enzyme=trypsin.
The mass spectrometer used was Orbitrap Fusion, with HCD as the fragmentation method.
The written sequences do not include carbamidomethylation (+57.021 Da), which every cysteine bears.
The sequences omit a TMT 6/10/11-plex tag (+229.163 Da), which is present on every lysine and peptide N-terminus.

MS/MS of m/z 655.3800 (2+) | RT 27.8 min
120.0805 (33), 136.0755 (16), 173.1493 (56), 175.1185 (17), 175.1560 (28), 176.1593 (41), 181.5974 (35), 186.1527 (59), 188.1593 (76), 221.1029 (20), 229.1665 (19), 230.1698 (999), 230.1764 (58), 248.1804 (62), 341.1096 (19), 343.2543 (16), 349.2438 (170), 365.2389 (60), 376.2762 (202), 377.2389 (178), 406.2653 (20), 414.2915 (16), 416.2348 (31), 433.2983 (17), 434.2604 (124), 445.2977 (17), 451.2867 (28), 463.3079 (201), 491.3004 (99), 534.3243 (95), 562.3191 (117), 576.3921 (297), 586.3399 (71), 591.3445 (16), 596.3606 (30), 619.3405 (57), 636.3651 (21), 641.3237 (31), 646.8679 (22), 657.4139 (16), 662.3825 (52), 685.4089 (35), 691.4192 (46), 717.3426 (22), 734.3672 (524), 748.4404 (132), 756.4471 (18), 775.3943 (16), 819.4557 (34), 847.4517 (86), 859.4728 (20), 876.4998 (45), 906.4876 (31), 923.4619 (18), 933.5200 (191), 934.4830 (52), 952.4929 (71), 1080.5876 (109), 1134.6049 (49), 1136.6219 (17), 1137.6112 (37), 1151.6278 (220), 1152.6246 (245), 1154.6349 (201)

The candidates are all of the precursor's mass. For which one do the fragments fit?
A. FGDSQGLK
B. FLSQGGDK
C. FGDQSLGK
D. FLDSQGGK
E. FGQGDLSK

It is E, FGQGDLSK. The counts of b and y ions that match are 6 for A, 6 for B, 7 for C, 5 for D and 14 for E.

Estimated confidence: near certain
Peaks accounted for:
* 120.08 = immonium F
* 230.17 = cleaved tag
* 349.24 = a1
* 376.28 = y1
* 377.24 = b1
* 406.27 = a2
* 434.26 = b2
* 445.30 = y2-H2O
* 463.31 = y2
* 534.32 = a3
* 562.32 = b3
* 576.39 = y3
* 591.34 = a4
* 619.34 = b4
* 646.87 = precursor-NH3 2+
* 691.42 = y4
* 717.34 = b5-NH3
* 734.37 = b5
* 748.44 = y5
* 819.46 = a6
* 847.45 = b6
* 859.47 = y6-NH3
* 876.50 = y6
* 906.49 = a7
* 933.52 = y7
* 934.48 = b7